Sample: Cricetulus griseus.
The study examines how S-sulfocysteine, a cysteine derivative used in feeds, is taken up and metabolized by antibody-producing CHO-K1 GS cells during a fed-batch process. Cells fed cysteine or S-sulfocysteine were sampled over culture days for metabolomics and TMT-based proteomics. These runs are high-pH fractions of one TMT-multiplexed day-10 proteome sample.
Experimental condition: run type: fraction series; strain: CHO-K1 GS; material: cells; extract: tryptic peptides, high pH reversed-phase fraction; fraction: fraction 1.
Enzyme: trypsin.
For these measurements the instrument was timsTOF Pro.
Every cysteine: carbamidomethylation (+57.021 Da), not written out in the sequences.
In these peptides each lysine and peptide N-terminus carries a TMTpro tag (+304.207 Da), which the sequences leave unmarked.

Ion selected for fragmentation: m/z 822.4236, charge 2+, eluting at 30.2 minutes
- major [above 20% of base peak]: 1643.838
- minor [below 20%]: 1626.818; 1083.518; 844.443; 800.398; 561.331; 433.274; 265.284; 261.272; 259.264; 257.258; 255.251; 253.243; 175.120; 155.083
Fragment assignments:
175.120  y1
800.398  y8
1083.518  y11
433.274  b1
561.331  b2
844.443  b5
1643.838  precursor
Rank 1: QQPGEPGGQTGQR
Confidence: 90%
Calculated monoisotopic mass: 1642.8348 Da; Precursor mass error: -1.3 ppm; Explained intensity: 67%; Backbone bonds with an ion: 4 of 12; Source protein: Trans-Golgi network integral membrane protein 2 (Tgoln2, A0A9J7GGY1); Order not fixed by the main ion series: P3-E5, P6-Q12